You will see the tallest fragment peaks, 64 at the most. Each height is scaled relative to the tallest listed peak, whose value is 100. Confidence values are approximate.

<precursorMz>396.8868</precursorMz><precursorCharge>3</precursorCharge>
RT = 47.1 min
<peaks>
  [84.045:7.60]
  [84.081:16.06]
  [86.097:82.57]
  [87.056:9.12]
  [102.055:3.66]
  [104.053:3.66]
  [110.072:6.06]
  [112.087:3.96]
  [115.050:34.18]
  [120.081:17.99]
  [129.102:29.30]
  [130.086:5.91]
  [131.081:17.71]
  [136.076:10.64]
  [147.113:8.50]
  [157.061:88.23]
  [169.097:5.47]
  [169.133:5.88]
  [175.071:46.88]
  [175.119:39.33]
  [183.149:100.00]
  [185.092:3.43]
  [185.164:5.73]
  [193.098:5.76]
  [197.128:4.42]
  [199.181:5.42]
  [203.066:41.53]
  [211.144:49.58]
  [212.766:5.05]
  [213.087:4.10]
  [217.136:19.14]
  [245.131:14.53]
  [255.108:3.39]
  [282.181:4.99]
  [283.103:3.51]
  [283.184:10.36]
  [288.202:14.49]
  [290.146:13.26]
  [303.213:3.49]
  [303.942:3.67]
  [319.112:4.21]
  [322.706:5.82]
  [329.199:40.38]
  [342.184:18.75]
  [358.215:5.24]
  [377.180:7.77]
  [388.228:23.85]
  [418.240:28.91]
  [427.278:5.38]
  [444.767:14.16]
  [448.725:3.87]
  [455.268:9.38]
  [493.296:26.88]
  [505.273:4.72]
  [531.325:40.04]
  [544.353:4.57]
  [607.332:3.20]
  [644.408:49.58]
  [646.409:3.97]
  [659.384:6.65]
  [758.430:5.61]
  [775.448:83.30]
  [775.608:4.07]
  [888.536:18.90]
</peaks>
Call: SDPIMLLKDR as its M+1 isotope
Estimated confidence: probable, 90%
Lower-ranked matches: HYPFLLDRK - outside chance, 5%
More than one peptide fits the precursor and some of the fragments.
Formula: C51H90N14O16S
Share of listed intensity explained: 68%
Cleavages seen: 8 of 9
Measured neutral mass: 1187.639 Da (M+1 peak)
Ions assigned (first sequence):
84.081 imm K-NH3
86.097 imm L/I
104.053 imm M
112.087 imm R-NH3
175.071 a2
175.119 y1
183.149 int PI-CO
185.092 int DP-CO
203.066 b2
211.144 int PI
213.087 int DP
217.136 int IM-CO
245.131 int IM
290.146 y2
322.706 y5^2+
329.199 y8^3+
342.184 int PIM
358.215 int IML
388.228 y6^2+
418.240 y3
444.767 y7^2+
455.268 int PIML
493.296 y8^2+
531.325 y4
644.408 y5
775.448 y6
888.536 y7

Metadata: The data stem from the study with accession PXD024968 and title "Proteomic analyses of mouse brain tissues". organism=Mus musculus. Proteins were proteolysed with trypsin. Instrument used: Q Exactive HF. Fragmentation used: HCD.